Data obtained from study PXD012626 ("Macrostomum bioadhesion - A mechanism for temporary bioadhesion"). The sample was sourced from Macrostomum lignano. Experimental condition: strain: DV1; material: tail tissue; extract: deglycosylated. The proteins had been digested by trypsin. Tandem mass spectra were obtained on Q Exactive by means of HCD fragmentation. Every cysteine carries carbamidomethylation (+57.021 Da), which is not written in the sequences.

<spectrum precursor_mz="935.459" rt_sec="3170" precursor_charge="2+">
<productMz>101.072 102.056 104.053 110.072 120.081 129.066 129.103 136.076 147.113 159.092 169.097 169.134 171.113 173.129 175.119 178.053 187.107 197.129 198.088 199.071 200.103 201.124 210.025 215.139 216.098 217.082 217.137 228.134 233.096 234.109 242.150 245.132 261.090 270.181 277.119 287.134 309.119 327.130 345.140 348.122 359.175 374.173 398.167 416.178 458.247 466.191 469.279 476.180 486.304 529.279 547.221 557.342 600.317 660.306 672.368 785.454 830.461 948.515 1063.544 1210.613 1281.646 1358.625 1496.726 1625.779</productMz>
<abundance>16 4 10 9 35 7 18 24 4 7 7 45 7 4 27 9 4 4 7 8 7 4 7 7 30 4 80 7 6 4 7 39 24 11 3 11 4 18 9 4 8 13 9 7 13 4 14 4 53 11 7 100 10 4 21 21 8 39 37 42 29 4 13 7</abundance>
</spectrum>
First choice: IMESQAFDYLDAPLTR (99%)
Modified residues: none | Molecular formula: C83H128N20O27S | Calculated monoisotopic mass: 1868.8978 Da
Assigned peaks:
101.072	imm Q
102.056	imm E
104.053	imm M
120.081	imm F
136.076	imm Y
169.097	int(AP)
175.119	y1
197.129	int(LT-H2O)
198.088	int(SQ-H2O)
199.071	int(ES-H2O)
200.103	int(QA)
215.139	int(LT)
216.098	int(SQ)
217.082	int(ES)
217.137	a2
233.096	int(ME-CO)
245.132	b2
261.090	int(ME)
287.134	int(SQA)
327.130	int(ESQ-H2O)
345.140	int(ESQ)
348.122	int(MES)
374.173	b3
416.178	int(ESQA)
469.279	y4-NH3
476.180	int(MESQ)
486.304	y4
557.342	y5
660.306	b6
672.368	y6
785.454	y7
948.515	y8
1063.544	y9
1210.613	y10
1281.646	y11
1625.779	y14